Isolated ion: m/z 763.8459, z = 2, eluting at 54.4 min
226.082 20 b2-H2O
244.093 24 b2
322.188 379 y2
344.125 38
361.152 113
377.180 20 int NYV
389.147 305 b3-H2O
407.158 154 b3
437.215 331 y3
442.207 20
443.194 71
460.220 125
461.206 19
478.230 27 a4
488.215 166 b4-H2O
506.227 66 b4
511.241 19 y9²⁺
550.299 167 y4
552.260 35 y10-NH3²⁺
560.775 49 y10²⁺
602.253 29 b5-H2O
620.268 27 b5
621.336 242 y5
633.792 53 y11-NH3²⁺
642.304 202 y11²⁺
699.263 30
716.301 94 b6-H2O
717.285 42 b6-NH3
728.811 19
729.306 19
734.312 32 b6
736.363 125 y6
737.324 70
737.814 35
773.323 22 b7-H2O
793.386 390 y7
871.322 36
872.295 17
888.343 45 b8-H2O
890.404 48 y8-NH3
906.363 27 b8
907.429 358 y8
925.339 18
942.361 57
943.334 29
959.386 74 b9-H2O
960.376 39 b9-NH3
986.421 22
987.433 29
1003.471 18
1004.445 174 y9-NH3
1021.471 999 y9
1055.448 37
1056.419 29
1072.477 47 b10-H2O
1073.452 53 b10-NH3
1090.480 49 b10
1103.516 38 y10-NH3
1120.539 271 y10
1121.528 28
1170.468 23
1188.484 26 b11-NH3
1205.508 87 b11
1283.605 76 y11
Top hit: ENYVNNGDALDFR - 0.99
Molecular formula: C65H95N19O24
Calculated mass: 1525.6797 Da
Mass error: -1.6 ppm
Backbone bonds with an ion: 10 of 12
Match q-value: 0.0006
Termini: one end was not made by the enzyme
Order taken from the database: E1-N2, F12-R13

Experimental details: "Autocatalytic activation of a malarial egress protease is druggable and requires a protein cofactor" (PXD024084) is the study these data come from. The sample under study is from Plasmodium falciparum 3D7. Sample conditions: material: schizonts (in human erythrocytes); extract: anti-HA immunoprecipitate, SDS-PAGE gel band; fraction: gel band I. The protease here was trypsin. Setup: Orbitrap Fusion Lumos, CID.